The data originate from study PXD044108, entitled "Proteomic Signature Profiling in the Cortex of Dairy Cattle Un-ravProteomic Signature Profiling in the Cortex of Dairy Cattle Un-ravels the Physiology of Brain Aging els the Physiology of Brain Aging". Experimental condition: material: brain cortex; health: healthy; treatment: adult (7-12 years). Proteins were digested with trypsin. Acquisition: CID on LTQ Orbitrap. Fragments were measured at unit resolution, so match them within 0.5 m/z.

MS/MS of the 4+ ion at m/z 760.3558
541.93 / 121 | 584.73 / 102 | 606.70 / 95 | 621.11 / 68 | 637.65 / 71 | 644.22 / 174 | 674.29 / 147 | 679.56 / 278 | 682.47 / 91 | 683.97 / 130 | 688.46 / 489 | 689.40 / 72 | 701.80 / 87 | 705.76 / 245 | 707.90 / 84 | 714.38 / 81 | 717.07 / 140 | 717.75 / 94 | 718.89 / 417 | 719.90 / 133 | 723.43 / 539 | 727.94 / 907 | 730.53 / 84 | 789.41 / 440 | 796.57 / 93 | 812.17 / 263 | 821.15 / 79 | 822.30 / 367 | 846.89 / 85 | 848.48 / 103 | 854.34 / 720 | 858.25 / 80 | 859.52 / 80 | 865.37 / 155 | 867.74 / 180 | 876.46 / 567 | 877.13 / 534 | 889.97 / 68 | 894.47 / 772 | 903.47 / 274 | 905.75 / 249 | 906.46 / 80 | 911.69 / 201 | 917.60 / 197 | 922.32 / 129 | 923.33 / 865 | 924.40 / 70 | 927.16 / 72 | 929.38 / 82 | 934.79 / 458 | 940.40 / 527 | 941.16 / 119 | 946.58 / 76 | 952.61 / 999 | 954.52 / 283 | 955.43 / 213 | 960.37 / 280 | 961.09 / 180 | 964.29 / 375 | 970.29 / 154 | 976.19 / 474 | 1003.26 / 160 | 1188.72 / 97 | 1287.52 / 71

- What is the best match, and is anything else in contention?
  (ac)-AASSSEVSEIKGVEEGPQTQGEGPGHSEGR 0.99

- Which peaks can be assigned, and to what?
  796.57 y8; 718.89 y14++; 812.17 y16++; 876.46 y17++; 954.52 y19++; 679.56 y20+++; 789.41 y23+++; 822.30 y24+++; 865.37 y25+++; 894.47 y26+++; 923.33 y27+++; 976.19 y29+++; 674.29 b7; 1003.26 b10; 1188.72 b12

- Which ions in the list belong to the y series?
  y8, y14, y16, y17, y19, y20, y23, y24, y25, y26, y27 and y29.

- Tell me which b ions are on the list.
  b7, b10 and b12.